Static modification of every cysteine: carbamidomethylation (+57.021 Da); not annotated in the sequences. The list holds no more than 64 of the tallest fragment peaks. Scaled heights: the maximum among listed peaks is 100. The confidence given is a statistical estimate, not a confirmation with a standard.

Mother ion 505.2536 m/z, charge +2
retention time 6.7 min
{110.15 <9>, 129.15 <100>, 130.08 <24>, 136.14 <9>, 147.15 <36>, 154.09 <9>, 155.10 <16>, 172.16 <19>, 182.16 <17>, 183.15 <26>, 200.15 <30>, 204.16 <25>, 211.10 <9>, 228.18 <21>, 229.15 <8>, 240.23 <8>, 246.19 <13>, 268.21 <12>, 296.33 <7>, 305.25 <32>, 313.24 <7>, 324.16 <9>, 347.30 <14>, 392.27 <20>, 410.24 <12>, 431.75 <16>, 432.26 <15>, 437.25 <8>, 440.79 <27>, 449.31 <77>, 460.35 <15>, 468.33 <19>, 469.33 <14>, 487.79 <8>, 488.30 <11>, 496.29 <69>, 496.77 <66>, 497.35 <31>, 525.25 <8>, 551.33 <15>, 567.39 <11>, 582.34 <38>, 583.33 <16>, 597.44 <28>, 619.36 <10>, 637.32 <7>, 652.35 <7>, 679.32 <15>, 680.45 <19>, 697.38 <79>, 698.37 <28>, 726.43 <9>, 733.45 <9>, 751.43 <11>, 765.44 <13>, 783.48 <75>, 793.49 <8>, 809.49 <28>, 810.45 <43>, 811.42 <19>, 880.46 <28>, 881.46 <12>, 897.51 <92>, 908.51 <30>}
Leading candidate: QAIDGGYTGK
ID confidence: confident, 99%
Modifications: none; Chemical formula: C43H68N12O16; Bonds covered: 8 of 9; Protein: Putative [LysW]-aminoadipate/[LysW]-glutamate kinase (lysZ, A9A1K7); Residues: 126-135; Organism: Nitrosopumilus maritimus; Observed mass: 1008.493 Da; Order not fixed by the main ion series: none
Annotated peaks:
y1-H2O: 129.15
Y immonium: 136.14
y1: 147.15
a2: 172.16
b2-H2O: 182.16
b2-NH3: 183.15
b2: 200.15
y2: 204.16
b3-NH3: 296.33
y3: 305.25
b3: 313.24
b4-H2O: 410.24
y4: 468.33
prec-H2O(2+): 496.29
y6: 582.34
y6 iso1: 583.33
y7-H2O: 679.32
y7: 697.38
y7 iso1: 698.37
y8-NH3: 793.49
y8: 810.45
y8 iso1: 811.42
y9: 881.46

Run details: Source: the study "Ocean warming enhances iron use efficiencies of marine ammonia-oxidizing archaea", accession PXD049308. The origin of the sample is Nitrosopumilus maritimus SCM1. Experimental condition: strain: SCM1; material: whole cells; medium: trace metal clean medium with 1 mM ammonia. For digestion, trypsin was used. Instrument | Orbitrap Fusion. Fragment masses are of low resolution, good to about 0.5 m/z.